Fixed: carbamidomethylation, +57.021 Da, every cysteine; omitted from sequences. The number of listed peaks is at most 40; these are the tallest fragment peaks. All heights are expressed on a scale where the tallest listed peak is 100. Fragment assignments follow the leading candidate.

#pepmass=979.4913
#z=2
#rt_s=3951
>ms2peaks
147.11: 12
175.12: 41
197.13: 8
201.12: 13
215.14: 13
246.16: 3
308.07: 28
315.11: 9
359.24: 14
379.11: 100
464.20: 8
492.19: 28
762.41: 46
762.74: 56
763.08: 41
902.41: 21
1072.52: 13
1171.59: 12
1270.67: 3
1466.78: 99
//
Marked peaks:
m/z 175.12: y1 +R
m/z 246.16: y2 +A
m/z 359.24: y3 +L
m/z 902.41: y9
m/z 1072.52: y11 +AV
m/z 1171.59: y12 +V
m/z 1270.67: y13 +V
m/z 1466.78: y15 +PV
m/z 308.07: b2 +CM[Oxidation]
m/z 379.11: b3 +A
m/z 492.19: b4 +L
m/z 315.11: b3-64
m/z 464.20: a4
m/z 197.13: internal PV
Peptide candidates: {"CM[Oxidation]ALPVVVAVGGCGPDLAR": "firm, 99%"}
Monoisotopic mass: 1956.9584 Da
Bond coverage: 10 of 18

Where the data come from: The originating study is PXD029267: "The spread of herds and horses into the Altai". The sample: organism: Homo sapiens; material: dental calculus (ancient). The proteins had been digested by trypsin. Source instrument: Q Exactive HF.